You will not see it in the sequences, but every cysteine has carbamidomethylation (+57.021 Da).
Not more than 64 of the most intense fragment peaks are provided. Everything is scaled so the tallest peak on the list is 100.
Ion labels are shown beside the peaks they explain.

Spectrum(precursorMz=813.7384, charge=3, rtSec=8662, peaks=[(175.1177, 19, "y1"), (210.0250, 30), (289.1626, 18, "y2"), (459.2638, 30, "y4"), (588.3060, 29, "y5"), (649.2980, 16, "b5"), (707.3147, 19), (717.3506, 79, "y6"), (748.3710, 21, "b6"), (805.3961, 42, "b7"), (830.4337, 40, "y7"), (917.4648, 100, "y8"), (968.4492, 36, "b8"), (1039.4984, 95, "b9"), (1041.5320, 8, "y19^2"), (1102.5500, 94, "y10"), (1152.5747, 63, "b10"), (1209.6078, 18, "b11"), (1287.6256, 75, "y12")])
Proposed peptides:
* SRNYQVGYALGQGQSLEEAVNR [high, 99%]
Molecular formula: C103H163N33O36
Calculated mass: 2438.1938 Da
Backbone bonds with an ion: 16 of 21
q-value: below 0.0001
Protein's organism: Pseudomonas putida
Order not fixed by the main ion series: S1-N3, Y4-Q5, G13-Q14, A19-V20

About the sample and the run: Organism of origin: Pseudomonas putida KT2440. Enzyme: trypsin. The measurements were made on LTQ Orbitrap XL.